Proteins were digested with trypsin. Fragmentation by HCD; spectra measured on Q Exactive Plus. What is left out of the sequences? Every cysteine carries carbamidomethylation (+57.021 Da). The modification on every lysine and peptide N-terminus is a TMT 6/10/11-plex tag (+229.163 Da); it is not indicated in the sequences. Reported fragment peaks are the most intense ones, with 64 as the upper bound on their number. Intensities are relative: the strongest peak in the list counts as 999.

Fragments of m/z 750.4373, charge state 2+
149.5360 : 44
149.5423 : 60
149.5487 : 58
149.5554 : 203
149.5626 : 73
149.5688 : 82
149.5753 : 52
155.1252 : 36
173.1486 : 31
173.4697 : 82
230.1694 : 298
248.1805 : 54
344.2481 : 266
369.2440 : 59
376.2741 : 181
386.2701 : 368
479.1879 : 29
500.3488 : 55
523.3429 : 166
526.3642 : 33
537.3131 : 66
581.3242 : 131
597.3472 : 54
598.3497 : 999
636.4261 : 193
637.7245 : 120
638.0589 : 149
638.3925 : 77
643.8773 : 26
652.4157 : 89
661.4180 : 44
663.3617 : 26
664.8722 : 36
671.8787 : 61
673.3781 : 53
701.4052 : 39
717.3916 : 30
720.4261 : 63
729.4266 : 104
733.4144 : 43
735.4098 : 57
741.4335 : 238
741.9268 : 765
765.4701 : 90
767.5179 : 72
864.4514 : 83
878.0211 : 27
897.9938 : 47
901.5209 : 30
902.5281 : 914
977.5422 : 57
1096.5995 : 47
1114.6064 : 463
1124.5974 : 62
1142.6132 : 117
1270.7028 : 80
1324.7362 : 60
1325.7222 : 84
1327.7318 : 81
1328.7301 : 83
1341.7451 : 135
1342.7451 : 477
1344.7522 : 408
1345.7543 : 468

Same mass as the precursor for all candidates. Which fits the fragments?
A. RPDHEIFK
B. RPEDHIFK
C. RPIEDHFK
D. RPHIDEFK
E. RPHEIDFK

(A)
Matched b and y ions stand at 12 for A, 8 for B, 6 for C, 6 for D and 6 for E.

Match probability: 0.99
Assigned peaks: intact tag = 230.1694 | y1 = 376.2741 | b1 = 386.2701 | int(PDHE) = 479.1879 | y2 = 523.3429 | b3-NH3 = 581.3242 | b3 = 598.3497 | y3 = 636.4261 | b4-H2O = 717.3916 | b4 = 735.4098 | p-H2O++ = 741.4335 | p-NH3++ = 741.9268 | y4 = 765.4701 | b5 = 864.4514 | y5 = 902.5281 | b6 = 977.5422 | y7-H2O = 1096.5995 | y7 = 1114.6064 | b7 = 1124.5974